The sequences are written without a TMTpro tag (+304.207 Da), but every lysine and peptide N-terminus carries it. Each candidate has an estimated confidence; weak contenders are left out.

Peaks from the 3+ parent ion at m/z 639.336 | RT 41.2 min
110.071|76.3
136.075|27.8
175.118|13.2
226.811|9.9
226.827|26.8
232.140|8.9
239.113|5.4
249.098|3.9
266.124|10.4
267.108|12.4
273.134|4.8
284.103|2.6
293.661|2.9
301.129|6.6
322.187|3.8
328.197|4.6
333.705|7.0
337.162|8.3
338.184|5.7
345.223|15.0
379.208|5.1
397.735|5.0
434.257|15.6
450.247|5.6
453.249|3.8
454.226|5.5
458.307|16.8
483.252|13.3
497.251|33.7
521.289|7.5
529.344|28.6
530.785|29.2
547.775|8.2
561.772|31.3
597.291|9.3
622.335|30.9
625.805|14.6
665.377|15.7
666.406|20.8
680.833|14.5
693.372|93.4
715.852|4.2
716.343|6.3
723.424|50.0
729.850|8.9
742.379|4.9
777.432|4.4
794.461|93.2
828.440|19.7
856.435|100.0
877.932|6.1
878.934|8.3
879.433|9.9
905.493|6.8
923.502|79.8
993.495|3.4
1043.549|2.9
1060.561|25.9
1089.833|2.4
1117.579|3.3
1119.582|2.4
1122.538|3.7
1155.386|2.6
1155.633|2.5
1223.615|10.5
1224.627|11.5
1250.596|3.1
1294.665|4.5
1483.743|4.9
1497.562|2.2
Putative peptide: ESTAYHEAGHAIIGR
Estimated confidence: 99%
Mods: only the fixed ones; Molecular formula: C77[13C]7H131N23[15N]2O26; Cleavages seen: 14 of 14
Fragment matches:
| m/z | ion |
|---|---|
| 110.071 | imm(H) |
| 136.075 | imm(Y) |
| 175.118 | y1 |
| 232.140 | y2 |
| 239.113 | internal HE-CO |
| 249.098 | internal HE-H2O |
| 266.124 | internal AGH |
| 267.108 | internal HE |
| 273.134 | internal YH-CO |
| 301.129 | internal YH |
| 322.187 | internal HAI |
| 328.197 | y3-NH3 |
| 333.705 | y6++ |
| 337.162 | internal AGHA |
| 345.223 | y3 |
| 379.208 | internal GHAI |
| 397.735 | y8++ |
| 434.257 | b1 |
| 453.249 | y9-H2O++ |
| 458.307 | y4 |
| 497.251 | b6++ |
| 521.289 | b2 |
| 529.344 | y5 |
| 530.785 | y10++ |
| 561.772 | b7++ |
| 597.291 | b8++ |
| 622.335 | b3 |
| 625.805 | b9++ |
| 665.377 | a4 |
| 666.406 | y6 |
| 693.372 | b4 |
| 723.424 | y7 |
| 729.850 | b11++ |
| 777.432 | y8-NH3 |
| 794.461 | y8 |
| 828.440 | a5 |
| 856.435 | b5 |
| 905.493 | y9-H2O |
| 923.502 | y9 |
| 993.495 | b6 |
| 1060.561 | y10 |
| 1122.538 | b7 |
| 1223.615 | y11 |
| 1224.627 | y11 M+1 |
| 1250.596 | b9 |
| 1294.665 | y12 |

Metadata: Proteolysis: trypsin. Data acquired on Orbitrap Fusion Lumos.